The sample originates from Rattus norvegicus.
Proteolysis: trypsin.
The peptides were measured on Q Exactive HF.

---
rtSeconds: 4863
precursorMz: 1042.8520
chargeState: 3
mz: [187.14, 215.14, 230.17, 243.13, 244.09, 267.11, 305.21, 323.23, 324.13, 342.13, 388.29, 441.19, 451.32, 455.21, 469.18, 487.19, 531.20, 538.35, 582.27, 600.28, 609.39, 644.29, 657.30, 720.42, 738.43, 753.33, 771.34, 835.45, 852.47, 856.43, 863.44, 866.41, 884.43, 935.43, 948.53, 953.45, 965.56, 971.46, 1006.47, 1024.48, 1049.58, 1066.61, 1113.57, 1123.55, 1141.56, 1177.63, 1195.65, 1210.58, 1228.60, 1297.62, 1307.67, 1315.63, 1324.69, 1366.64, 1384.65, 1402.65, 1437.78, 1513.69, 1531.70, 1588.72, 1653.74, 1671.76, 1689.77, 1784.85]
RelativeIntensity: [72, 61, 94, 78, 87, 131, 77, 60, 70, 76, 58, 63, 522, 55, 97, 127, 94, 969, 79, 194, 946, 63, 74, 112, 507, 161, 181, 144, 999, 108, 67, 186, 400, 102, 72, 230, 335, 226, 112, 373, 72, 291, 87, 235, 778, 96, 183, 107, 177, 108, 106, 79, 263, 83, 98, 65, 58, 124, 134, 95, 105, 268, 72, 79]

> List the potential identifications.
EHGYLGNLSAVSSSEGTIEETLNEASK(+304.21)
Probability correct: 0.99

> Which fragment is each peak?
int TI-CO at 187.14; int TI at 215.14; int IE at 243.13; int NE at 244.09; b2 at 267.11; cleaved tag at 305.21; b3 at 324.13; y1 at 451.32; b4-H2O at 469.18; b4 at 487.19; y2 at 538.35; b5-H2O at 582.27; b5 at 600.28; y3 at 609.39; b6 at 657.30; y4-H2O at 720.42; y4 at 738.43; b7-H2O at 753.33; b7 at 771.34; y5-NH3 at 835.45; y5 at 852.47; a8 at 856.43; b8-H2O at 866.41; b8 at 884.43; y6-NH3 at 948.53; b9-H2O at 953.45; y6 at 965.56; b9 at 971.46; b10-H2O at 1024.48; y7-NH3 at 1049.58; y7 at 1066.61; a11 at 1113.57; b11-H2O at 1123.55; b11 at 1141.56; y8-H2O at 1177.63; y8 at 1195.65; b12-H2O at 1210.58; b12 at 1228.60; b13-H2O at 1297.62; y9-NH3 at 1307.67; b13 at 1315.63; y9 at 1324.69; b14-H2O at 1384.65; b14 at 1402.65; y10 at 1437.78; b15-H2O at 1513.69; b15 at 1531.70; b16 at 1588.72; b17-H2O at 1671.76; b17 at 1689.77; b18-H2O at 1784.85

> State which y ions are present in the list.
y1, y2, y3, y4, y5, y6, y7, y8, y9 and y10.

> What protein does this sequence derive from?
Reticulon-4 (Rtn4, Q9JK11), residues 236 to 262.

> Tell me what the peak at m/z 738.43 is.
At m/z 738.43: y4, corresponding to the last 4 residues (EASK), charge 1+.